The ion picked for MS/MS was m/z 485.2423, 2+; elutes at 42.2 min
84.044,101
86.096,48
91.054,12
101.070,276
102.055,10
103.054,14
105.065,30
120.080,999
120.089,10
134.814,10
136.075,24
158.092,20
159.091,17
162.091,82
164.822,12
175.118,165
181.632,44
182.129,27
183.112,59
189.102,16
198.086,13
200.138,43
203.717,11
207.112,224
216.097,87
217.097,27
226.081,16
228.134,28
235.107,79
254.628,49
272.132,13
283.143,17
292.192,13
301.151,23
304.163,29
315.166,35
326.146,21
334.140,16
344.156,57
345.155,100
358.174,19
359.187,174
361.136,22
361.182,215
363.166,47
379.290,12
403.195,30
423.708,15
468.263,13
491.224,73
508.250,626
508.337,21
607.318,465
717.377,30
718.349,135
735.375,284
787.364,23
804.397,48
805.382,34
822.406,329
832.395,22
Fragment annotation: 84.044 is immonium E-H2O | 101.070 is immonium Q | 102.055 is immonium E | 120.080 is immonium F | 158.092 is y1-NH3 | 175.118 is y1 | 198.086 is int(SQ-H2O) | 200.138 is int(QV-CO) | 207.112 is a2 | 216.097 is int(SQ) | 217.097 is b2-H2O | 228.134 is int(QV) | 235.107 is b2 | 254.628 is y4 2+ | 304.163 is y2 | 315.166 is int(SQV) | 334.140 is int(FGE) | 344.156 is y3-NH3 | 345.155 is b3-H2O | 359.187 is y6-H2O 2+ | 361.182 is y3 | 363.166 is b3 | 403.195 is y7-NH3 2+ | 491.224 is y4-NH3 | 508.250 is y4 | 607.318 is y5 | 718.349 is y6-NH3 | 735.375 is y6 | 804.397 is y7-H2O | 805.382 is y7-NH3 | 822.406 is y7
Sequences that fit:
1. FSQVFGER 0.99
Modified residues: none
Molecular formula: C44H64N12O13
Calculated monoisotopic mass: 968.4716 Da
Cleavages seen: 7 of 7
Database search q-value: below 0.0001
Neutral mass: 968.470 Da

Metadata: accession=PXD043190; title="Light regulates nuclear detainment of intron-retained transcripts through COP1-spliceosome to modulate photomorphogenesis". The sample comes from Arabidopsis thaliana. enzyme=trypsin. Tandem mass spectra were obtained on Orbitrap Fusion by means of HCD fragmentation.